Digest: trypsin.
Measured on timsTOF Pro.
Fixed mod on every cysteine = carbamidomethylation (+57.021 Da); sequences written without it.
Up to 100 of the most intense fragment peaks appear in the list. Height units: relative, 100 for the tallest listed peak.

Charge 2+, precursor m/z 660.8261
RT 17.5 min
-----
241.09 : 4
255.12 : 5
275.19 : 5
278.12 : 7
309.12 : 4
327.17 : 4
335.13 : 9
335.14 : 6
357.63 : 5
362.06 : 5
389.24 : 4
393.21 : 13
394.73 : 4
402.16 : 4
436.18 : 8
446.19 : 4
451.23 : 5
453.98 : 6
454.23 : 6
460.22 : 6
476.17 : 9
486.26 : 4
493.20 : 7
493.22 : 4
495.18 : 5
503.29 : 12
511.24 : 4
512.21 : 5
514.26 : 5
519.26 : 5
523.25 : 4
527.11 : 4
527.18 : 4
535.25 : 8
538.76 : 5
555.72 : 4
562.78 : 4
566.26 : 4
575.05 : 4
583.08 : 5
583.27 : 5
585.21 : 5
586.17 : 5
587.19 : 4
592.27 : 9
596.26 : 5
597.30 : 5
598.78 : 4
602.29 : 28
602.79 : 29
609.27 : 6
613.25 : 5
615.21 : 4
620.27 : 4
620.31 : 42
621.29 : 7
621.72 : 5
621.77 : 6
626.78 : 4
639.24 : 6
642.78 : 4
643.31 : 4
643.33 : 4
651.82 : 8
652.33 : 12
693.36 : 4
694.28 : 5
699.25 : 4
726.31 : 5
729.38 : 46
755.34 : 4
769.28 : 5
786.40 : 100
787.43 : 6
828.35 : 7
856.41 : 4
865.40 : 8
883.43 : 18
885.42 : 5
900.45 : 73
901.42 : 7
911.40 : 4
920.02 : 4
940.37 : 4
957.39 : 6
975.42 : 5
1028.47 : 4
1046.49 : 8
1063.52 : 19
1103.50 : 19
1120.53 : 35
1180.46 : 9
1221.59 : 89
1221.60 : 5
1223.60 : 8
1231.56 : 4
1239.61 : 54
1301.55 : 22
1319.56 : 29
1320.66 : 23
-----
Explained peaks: 389.24 y3, 503.29 y4, 729.38 y6, 786.40 y7, 900.45 y8, 1063.52 y9, 1120.53 y10, 1221.59 y11, 535.25 b5, 592.27 b6, 486.26 y4-NH3, 883.43 y8-NH3, 1046.49 y9-NH3, 523.25 y9-H2O++, 1103.50 y10-NH3, 602.29 y11-H2O++, 602.79 y11-NH3++, 1028.47 b10-NH3, 651.82 prec-H2O++, 1320.66 prec, 436.18 internal TGYN, 583.27 internal PENLE
Suggested sequence: VTGYNGPENLEK, almost certain, 99%
Monoisotopic mass: 1319.6357 Da
Intensity explained: 51%
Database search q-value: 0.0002
Precursor neutral mass: 1319.638 Da
Residues whose order the peaks leave open: P7-E8, L10-K12